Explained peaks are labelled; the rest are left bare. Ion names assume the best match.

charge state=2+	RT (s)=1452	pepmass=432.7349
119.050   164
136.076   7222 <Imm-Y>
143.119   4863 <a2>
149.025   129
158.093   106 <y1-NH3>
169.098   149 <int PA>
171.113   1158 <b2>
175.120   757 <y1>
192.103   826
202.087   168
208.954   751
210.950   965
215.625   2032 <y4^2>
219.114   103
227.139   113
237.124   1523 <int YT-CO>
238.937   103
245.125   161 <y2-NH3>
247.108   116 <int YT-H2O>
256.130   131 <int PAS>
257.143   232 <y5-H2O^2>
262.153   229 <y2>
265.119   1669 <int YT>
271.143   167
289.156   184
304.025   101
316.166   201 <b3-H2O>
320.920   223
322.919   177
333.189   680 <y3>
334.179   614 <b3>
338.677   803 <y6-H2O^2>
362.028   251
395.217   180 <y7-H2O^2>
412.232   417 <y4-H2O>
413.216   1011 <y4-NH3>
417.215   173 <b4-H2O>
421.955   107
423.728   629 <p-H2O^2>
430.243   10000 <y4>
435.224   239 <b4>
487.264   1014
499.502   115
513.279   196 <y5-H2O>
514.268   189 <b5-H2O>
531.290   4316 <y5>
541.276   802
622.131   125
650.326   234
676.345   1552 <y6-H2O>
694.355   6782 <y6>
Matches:
* GLYTPASR, firm
PTMs: none | Formula: C38H61N11O12 | Calculated monoisotopic mass: 863.4501 Da | Error: +5.9 ppm | Intensity explained: 88% | Backbone bonds with an ion: 6 of 7 | Precursor neutral mass: 863.455 Da | Order not shown by the fragments: G1-L2

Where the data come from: Source species: Homo sapiens. The spectra were recorded with HCD fragmentation.